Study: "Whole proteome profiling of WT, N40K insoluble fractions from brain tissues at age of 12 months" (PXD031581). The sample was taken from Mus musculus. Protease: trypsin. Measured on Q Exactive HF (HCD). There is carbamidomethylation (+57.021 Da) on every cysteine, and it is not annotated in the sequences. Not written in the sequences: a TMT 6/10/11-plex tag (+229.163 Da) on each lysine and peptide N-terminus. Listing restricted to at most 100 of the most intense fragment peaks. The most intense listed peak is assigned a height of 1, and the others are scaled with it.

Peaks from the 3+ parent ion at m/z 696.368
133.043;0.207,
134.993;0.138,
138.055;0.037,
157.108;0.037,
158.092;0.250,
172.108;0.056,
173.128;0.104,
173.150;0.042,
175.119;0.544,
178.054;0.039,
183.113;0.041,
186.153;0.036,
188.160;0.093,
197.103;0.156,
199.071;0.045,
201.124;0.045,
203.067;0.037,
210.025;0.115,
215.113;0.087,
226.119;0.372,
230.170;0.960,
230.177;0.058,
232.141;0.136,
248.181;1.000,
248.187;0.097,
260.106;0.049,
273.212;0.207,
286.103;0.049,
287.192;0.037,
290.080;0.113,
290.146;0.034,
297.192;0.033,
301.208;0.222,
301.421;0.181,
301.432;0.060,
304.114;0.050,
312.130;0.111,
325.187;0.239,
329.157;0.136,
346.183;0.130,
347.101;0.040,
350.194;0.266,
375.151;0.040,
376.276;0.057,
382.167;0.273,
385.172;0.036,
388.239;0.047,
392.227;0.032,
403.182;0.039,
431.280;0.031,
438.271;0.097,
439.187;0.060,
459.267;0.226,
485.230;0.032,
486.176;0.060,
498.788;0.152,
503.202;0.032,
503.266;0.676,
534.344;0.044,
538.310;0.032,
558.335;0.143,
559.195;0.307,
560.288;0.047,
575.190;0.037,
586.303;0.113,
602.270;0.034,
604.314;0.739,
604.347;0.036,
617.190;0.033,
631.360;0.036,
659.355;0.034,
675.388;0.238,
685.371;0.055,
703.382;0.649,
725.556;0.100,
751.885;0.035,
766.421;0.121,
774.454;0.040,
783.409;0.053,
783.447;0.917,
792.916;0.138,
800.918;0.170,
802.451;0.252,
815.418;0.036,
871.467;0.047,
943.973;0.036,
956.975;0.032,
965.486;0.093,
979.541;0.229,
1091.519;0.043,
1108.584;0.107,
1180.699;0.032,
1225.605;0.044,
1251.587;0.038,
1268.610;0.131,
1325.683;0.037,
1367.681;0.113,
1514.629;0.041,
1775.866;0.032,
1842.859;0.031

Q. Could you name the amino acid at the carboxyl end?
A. Arginine, i.e. R.

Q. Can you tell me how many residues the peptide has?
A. 17 residues in total.

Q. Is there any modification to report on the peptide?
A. Nope.

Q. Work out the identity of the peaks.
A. 175.119 = y1, 232.141 = y2, 346.183 = y3, 459.267 = y4, 558.335 = y5, 783.447 = y7, 392.227 = y7++, 498.788 = y9++, 792.916 = y14++, 301.208 = b1, 388.239 = b2, 503.266 = b3, 604.314 = b4, 703.382 = b5, 802.451 = b6, 1091.519 = b8, 157.108 = y1-H2O, 158.092 = y1-NH3, 215.113 = y2-NH3, 329.157 = y3-NH3, 766.421 = y7-NH3, 979.541 = y9-NH3, 1108.584 = y10-NH3, 1268.610 = y11-NH3, 1367.681 = y12-NH3, 586.303 = b4-H2O, 685.371 = b5-H2O, 273.212 = a1, 675.388 = a5, 774.454 = a6, 173.128 = internal-TV-CO, 183.113 = internal-TV-H2O, 201.124 = internal-TV, 203.067 = internal-SD, 226.119 = internal-PQ, 260.106 = internal-VC, 286.103 = internal-SDT-H2O, 290.080 = internal-CE, 304.114 = internal-SDT, 325.187 = internal-PQV, 347.101 = internal-CEG, 403.182 = internal-SDTV, 438.271 = internal-PQVL, 503.202 = internal-CEGR, 133.043 = immonium C(cam), 230.170 = tag ion

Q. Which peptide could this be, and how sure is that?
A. ASDTVVCEGRPQVLNGR (secure)